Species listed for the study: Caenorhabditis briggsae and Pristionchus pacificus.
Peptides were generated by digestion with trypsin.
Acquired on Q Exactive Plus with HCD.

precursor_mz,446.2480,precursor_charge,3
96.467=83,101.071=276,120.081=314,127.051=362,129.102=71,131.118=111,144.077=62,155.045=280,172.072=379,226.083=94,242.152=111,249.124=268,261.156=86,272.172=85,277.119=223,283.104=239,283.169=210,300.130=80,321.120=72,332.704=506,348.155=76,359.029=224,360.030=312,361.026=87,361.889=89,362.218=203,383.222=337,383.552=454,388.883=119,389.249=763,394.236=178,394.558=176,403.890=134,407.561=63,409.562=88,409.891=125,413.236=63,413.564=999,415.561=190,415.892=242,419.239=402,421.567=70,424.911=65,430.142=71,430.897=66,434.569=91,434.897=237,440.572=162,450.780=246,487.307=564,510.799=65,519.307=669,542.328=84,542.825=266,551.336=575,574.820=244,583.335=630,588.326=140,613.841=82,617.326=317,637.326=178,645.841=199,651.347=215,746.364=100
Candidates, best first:
#1 GNQM(+15.99)ILVHRPR (prob. 99%)
Monoisotopic mass: 1335.7194 Da
Precursor mass error: +2.1 ppm
Matched intensity: 40%
Cleavages seen: 6 of 10
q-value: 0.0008
Protein match: Basement membrane-specific heparan sulfate proteoglycan core protein (WBGene00099475, A0A8R1YA67)
Residues: 1461-1471
Precursor neutral mass: 1335.722 Da
Ion assignments: y(2) 272.172; y(4)++ 283.169; y(5)++ 332.704; y(6)++ 389.249; y(8)++ 519.307; y(9)++ 583.335; b(2) 172.072; b(3) 300.130; y(8)-CH4SO++ 487.307; y(9)-CH4SO++ 551.336; y(9)-NH3++ 574.820; b(2)-NH3 155.045; b(3)-NH3 283.104; b(4)-NH3 430.142; a(2) 144.077; precursor-CH4SO+++ 424.911; precursor-NH3+++ 440.572; Q immonium 101.071